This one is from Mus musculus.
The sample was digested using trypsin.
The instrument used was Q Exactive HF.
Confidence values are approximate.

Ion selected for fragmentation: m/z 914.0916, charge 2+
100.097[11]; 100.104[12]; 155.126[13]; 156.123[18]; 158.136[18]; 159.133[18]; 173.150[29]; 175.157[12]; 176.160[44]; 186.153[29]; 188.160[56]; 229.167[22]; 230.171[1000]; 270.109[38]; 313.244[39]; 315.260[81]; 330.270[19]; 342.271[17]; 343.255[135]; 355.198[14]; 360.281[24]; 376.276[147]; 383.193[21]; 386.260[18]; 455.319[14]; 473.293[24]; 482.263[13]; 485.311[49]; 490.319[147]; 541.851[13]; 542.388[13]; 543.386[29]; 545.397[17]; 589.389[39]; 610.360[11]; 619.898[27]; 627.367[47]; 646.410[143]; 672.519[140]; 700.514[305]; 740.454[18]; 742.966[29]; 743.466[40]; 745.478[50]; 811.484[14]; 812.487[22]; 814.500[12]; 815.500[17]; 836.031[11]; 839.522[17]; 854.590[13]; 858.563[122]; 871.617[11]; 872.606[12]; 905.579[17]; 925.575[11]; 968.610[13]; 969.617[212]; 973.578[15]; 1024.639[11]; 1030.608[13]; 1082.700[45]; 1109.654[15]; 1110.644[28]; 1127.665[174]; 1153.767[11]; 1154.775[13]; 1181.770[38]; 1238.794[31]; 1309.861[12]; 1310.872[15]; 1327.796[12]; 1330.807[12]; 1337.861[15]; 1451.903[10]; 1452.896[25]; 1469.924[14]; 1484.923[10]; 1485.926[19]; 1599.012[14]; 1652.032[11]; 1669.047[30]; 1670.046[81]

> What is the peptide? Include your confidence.
(+229.16)-LK(+229.16)PGDLVGVNK(+229.16) [confident]

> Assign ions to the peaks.
230.171 [whole tag] | 270.109 [PGD internal] | 315.260 [a1] | 343.255 [b1] | 376.276 [y1] | 383.193 [PGDL internal] | 455.319 [K(+229.16)P internal] | 473.293 [y2-NH3] | 482.263 [PGDLV internal] | 485.311 [b5(2+)] | 490.319 [y2] | 541.851 [b6(2+)] | 589.389 [y3] | 619.898 [b8(2+)] | 627.367 [K(+229.16)PGD internal] | 646.410 [y4] | 672.519 [a2] | 700.514 [b2] | 742.966 [y10(2+)] | 743.466 [y10(2+) M+1] | 745.478 [y5] | 854.590 [b4] | 858.563 [y6] | 905.579 [precursor-NH3(2+)] | 969.617 [b5] | 1030.608 [y8] | 1082.700 [b6] | 1109.654 [y9-H2O] | 1110.644 [y9-NH3] | 1127.665 [y9] | 1153.767 [a7] | 1154.775 [a7 M+1] | 1181.770 [b7] | 1238.794 [b8] | 1309.861 [a9] | 1310.872 [a9 M+1] | 1337.861 [b9] | 1451.903 [b10] | 1484.923 [y10]

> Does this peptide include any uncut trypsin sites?
The peptide contains none.